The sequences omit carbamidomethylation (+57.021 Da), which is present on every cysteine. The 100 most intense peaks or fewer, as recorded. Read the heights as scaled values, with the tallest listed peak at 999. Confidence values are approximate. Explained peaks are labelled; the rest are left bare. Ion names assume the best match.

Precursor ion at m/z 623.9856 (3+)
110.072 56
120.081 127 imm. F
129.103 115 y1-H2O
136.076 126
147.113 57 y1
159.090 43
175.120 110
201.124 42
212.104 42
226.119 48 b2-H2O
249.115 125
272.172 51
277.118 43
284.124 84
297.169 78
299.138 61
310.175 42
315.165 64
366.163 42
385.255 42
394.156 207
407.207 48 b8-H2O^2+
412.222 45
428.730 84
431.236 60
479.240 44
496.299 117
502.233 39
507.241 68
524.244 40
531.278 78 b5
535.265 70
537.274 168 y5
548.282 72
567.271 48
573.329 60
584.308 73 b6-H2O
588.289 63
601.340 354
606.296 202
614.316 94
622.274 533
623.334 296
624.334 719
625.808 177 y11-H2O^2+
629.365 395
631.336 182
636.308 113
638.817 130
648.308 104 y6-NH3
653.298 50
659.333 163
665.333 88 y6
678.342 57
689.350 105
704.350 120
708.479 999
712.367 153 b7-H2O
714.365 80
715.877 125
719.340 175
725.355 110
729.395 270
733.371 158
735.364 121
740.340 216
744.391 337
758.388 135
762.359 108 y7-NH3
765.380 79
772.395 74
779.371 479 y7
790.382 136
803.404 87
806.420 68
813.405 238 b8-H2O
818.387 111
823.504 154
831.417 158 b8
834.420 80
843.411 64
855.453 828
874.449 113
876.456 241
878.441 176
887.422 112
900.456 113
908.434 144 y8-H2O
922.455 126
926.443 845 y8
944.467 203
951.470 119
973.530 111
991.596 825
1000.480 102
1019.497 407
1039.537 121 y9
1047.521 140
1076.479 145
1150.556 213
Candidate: DKSTVAQTLFNQGMTTK
Confidence: 0.90
Next best: -
PTMs: none
Formula: C79H132N22O28S
Calculated monoisotopic mass: 1868.9302 Da
Precursor mass error: +2.5 ppm
Bonds covered: 7 of 16
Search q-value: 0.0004
Source protein: Long-chain fatty acid CoA ligase, putative (BN1205_103635, V4YTZ2)
Organism: Toxoplasma gondii
Order not shown by the fragments: D1-V5, A6-T8, G13-T16

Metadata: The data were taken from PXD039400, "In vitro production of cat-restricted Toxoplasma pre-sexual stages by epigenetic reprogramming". The study covers Homo sapiens and Toxoplasma gondii RH. Conditions of this sample: strain: RH AP2XII-1 mAID / AP2XI-2 mAID; material: infected human foreskin fibroblast cells; genotype: AP2XII-1 and AP2XI-2 conditional double knockdown (auxin-inducible degron); treatment: indole-3-acetic acid (AP2 depletion); time: 48 h; medium: DMEM with 10% fetal bovine serum. Digested with trypsin. The instrument in this experiment was Q Exactive HF.